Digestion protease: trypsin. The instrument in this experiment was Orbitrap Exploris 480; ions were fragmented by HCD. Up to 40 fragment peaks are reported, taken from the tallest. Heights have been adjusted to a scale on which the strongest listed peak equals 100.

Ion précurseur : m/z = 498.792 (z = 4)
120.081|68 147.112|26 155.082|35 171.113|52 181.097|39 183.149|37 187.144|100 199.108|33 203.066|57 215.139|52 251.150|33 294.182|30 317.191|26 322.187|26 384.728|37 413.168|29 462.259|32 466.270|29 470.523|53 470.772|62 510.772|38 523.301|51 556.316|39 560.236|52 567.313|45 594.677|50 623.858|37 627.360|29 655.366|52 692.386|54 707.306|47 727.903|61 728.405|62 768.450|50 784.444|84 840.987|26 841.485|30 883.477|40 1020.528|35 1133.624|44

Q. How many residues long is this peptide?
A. Peptide length = 17 residues.

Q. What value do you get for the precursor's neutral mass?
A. Multiplying (m/z − 1.00728) by 4 gives a neutral mass of 1991.139 Da.

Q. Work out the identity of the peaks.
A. 147.112: y1 +K | 655.366: y5 | 768.450: y6 +L | 384.728: y6 2+ | 883.477: y7 +D | 1020.528: y8 +H | 510.772: y8 2+ | 1133.624: y9 +L | 567.313: y9 2+ | 623.858: y10 2+ +L | 692.386: y11 2+ +H | 727.903: y12 2+ +A | 784.444: y13 2+ +L | 523.301: y13 3+ | 840.987: y14 2+ +L | 594.677: y15 3+ +T | 470.523: y16 4+ +P | 294.182: b3-H2O | 183.149: a2 | 171.113: internal PT-CO | 181.097: internal PT-H2O | 187.144: internal TL-CO | 199.108: internal PT | 215.139: internal TL | 251.150: internal HL | 322.187: internal LAH | 470.772: y16 4+ isotope | 728.405: y12 2+ isotope | 841.485: y14 2+ isotope

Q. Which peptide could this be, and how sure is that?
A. LPTLLAHLLHDLNTHRK - high, 99%